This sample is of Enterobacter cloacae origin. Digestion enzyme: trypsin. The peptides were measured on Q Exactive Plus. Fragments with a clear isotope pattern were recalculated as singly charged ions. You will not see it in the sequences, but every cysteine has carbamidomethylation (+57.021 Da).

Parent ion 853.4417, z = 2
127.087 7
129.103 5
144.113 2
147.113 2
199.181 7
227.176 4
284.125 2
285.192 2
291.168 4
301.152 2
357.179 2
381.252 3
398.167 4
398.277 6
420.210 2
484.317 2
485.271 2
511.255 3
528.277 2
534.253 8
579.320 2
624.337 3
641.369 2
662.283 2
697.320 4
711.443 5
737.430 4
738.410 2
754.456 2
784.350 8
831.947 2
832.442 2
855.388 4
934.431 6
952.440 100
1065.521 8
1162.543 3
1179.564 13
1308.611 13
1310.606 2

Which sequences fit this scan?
{"LLK[Carbamyl]ENLPASYNEGSK": "90%"}

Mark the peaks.
129.103 → y1-18
147.113 → y1
199.181 → a2
227.176 → b2
285.192 → int LK[Carbamyl]
291.168 → y3
301.152 → int K[Carbamyl]E
357.179 → int ENL
381.252 → b3-17
398.277 → b3
420.210 → y4
528.277 → int LK[Carbamyl]EN
534.253 → y5
624.337 → b5-17
641.369 → b5
662.283 → int PASYNE
697.320 → y6
737.430 → b6-17
754.456 → b6
784.350 → y7
855.388 → y8
934.431 → y9-18
952.440 → y9
1065.521 → y10
1162.543 → y11-17
1179.564 → y11
1308.611 → y12